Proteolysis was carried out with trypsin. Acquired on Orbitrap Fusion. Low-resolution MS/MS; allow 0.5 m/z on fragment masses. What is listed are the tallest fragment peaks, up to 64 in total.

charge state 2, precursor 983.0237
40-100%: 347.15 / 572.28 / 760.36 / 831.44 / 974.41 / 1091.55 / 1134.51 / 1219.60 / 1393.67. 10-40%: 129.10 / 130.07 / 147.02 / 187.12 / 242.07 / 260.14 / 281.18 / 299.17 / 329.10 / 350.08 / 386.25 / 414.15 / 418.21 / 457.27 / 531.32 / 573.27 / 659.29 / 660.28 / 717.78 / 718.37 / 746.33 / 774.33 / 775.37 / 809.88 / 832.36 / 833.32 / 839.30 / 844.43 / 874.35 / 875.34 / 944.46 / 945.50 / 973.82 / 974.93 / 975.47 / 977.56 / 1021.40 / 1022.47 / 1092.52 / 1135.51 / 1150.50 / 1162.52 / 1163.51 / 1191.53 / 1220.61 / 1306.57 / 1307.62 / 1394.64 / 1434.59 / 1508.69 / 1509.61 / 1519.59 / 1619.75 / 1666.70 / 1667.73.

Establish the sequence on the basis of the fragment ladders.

The neutral mass is 1964.033 Da for the 2+ precursor at m/z 983.0237.

y ions read from the C-terminal end; the starting point is water plus a proton (19.018):
y1 147.02: +128.00 = K/Q
y2 260.14: +113.12 = L/I
y3 347.15: +87.01 = S
y4 418.21: +71.06 = A
y5 531.32: +113.11 = L/I
y ion 774.33: +243.01 = possibly D + K/Q, or E + N, or G + W, or R + S
y ion 831.44: +57.11 = G
y ion 944.46: +113.02 = L/I
y ion 1091.55: +147.09 = F
y ion 1162.52: +70.97 = A
y ion 1219.60: +57.08 = G
y ion 1306.57: +86.97 = S
y ion 1393.67: +87.10 = S
y ion 1508.69: +115.02 = D
y ion 1666.70: +158.01 = possibly A + S, or G + T
From the final y ion to the full peptide (MH+): 298.34 = an unread stretch

The b ions, taken from the N-terminus, build up from a proton (1.007):
b ion 299.17: +298.16 = an unread stretch
b ion 386.25: +87.08 = S
b ion 457.27: +71.02 = A
b ion 572.28: +115.01 = D
b ion 659.29: +87.01 = S
b ion 746.33: +87.04 = S
b ion 874.35: +128.02 = possibly K/Q, or A + G
b ion 1021.40: +147.05 = F
b ion 1134.51: +113.11 = L/I
b ion 1191.53: +57.02 = G
b ion 1434.59: +243.06 = possibly D + K/Q, or E + N, or G + W, or R + S

From these steps alone: <298.16>SADSSGAFLG<243.06>LASL(K/Q). Read L as L or I.

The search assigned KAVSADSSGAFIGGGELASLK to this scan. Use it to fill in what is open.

298.16 = KAV (calculated 298.200)
243.06 = GGE (calculated 243.086)
Whole peptide: calculated 1964.021 Da, measured 1964.033.

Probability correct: 99%
Fragment annotation: 129.10 y1-H2O+; 147.02 y1+; 242.07 y2-H2O+; 260.14 y2+; 281.18 b3-H2O+; 299.17 b3+; 329.10 y3-H2O+; 347.15 y3+; 386.25 b4+; 418.21 y4+; 457.27 b5+; 531.32 y5+; 572.28 b6+; 573.27 b6+ M+1; 659.29 b7+; 717.78 b16++; 718.37 a8+; 746.33 b8+; 774.33 y8+; 809.88 b18++; 831.44 y9+; 832.36 y9+ M+1; 874.35 b10+; 875.34 b10+ M+1; 944.46 y10+; 945.50 y10+ M+1; 974.41 precursor-H2O++; 974.93 precursor-NH3++; 1021.40 b11+; 1022.47 b11+ M+1; 1091.55 y11+; 1092.52 y11+ M+1; 1134.51 b12+; 1135.51 b12+ M+1; 1162.52 y12+; 1191.53 b13+; 1219.60 y13+; 1220.61 y13+ M+1; 1306.57 y14+; 1307.62 y14+ M+1; 1393.67 y15+; 1394.64 y15+ M+1; 1434.59 b16+; 1508.69 y16+; 1509.61 y16+ M+1; 1666.70 y18+; 1667.73 y18+ M+1